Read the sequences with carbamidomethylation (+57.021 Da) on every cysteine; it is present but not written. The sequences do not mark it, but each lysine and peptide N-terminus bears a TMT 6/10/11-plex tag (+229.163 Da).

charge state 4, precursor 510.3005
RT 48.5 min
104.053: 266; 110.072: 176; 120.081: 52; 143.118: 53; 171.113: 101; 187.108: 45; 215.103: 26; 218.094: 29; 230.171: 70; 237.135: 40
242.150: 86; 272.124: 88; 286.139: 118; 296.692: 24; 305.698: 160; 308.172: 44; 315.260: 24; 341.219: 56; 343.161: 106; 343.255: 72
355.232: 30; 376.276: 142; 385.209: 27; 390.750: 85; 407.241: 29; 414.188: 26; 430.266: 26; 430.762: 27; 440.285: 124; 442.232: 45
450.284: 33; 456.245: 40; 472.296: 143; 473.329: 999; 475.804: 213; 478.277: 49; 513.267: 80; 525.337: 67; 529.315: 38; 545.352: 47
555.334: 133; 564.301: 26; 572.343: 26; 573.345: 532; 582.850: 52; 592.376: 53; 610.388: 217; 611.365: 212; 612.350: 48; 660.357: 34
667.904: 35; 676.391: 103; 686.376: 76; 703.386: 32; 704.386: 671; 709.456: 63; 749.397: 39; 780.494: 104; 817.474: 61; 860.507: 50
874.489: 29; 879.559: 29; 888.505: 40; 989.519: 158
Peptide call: IETMLGDVAVAVHPK, probability 99%
Modified residues: only the fixed ones
Elemental formula: C86[13C]8H158N20[15N]2O25S
Theoretical neutral mass: 2037.1698 Da
Explained intensity: 89%
Bonds covered: 14 of 14
Observed mass: 2037.173 Da
Stretches of unproven order: none
Assigned peaks: Imm-M 104.053, Imm-H 110.072, int(LG-CO) 143.118, int(LG) 171.113, int(DV-CO) 187.108, int(DV) 215.103, tag ion 230.171, int(VH) 237.135, int(AVA) 242.150, int(GDV) 272.124, int(LGD) 286.139, y3^2+ 305.698, int(AVH) 308.172, a1 315.260, int(VAVA) 341.219, int(GDVA) 343.161, b1 343.255, y4^2+ 355.232, y1 376.276, int(LGDV) 385.209, y5^2+ 390.750, int(VAVH) 407.241, y6^2+ 440.285, b2 472.296, y2 473.329, y7^2+ 475.804, y8^2+ 525.337, a3 545.352, b3-H2O 555.334, b3 573.345, y9^2+ 582.850, y3-H2O 592.376, y3 610.388, y10^2+ 611.365, y11^2+ 667.904, a4 676.391, b4-H2O 686.376, b4 704.386, y4 709.456, y5 780.494, b5 817.474, b6 874.489, y6 879.559, b7 989.519

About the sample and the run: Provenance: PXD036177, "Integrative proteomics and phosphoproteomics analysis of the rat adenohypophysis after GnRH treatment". Organism: Rattus norvegicus. Recorded for this sample: material: adenohypophysis; multiplexed conditions: negative control and GnRH (gonadorelin) treated. Cleaved with trypsin. For these measurements the instrument was Q Exactive HF and fragmentation was done by HCD.